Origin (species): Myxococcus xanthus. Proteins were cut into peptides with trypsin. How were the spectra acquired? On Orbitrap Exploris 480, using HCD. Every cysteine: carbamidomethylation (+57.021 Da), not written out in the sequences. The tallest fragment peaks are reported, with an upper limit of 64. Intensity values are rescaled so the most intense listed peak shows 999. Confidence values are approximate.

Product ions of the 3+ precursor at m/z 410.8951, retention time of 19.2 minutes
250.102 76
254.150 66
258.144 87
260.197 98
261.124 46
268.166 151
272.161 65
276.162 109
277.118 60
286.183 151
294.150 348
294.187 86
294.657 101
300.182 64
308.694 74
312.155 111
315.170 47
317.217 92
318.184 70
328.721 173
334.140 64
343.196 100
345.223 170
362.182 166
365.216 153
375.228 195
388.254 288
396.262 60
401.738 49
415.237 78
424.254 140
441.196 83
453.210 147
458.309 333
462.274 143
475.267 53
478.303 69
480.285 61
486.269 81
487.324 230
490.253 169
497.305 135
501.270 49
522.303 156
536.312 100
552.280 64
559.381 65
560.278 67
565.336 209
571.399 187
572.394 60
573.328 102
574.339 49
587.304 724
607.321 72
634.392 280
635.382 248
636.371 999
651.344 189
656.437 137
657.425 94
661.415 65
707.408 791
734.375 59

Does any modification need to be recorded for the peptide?
Nope.

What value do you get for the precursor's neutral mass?
That works out to 1229.663 Da: (m/z − 1.00728) × 3.

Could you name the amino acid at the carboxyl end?
Lysine, K.

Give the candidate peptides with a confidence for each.
TKPGLFPDVEK
P(correct): 0.99
Other contenders: none found

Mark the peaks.
258.144  y2-H2O+
375.228  y3+
480.285  b5-NH3+
490.253  y4+
497.305  b5+
501.270  y9++
587.304  y5+
734.375  y6+
Probable co-eluting peptide: LAASIAFK, charge 2, m/z 410.75; its peaks: b4+ 343.196, y3+ 365.216, y4+ 478.303, y5+ 565.336, y6+ 636.371, y7+ 707.408